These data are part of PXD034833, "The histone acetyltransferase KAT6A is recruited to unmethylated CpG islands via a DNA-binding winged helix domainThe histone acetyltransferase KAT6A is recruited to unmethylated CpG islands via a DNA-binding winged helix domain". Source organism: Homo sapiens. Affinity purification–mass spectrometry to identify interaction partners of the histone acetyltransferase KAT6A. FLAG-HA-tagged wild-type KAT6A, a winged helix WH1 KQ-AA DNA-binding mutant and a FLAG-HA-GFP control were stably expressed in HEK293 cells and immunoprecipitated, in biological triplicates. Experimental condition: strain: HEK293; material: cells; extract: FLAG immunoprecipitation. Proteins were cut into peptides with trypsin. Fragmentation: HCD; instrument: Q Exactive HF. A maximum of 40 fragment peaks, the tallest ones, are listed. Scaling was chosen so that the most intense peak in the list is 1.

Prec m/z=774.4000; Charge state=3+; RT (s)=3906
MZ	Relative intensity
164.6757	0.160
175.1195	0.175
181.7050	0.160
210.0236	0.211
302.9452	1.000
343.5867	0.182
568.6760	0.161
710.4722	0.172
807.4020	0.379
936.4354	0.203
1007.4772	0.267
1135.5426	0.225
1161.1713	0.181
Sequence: LLEKLLTSQC[Carbamidomethyl]GAAEEEFVQR, 90%
Theoretical neutral mass: 2320.1733 Da | Mass error: +2.1 ppm | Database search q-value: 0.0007 | Observed mass: 2320.178 Da | Order not fixed by the main ion series: L1-L6, T7-C10, G11-A12, E15-Q19
Fragment ions:
175.1195 → y_1
710.4722 → b_6
807.4020 → y_6
936.4354 → y_7
1007.4772 → y_8
1135.5426 → y_10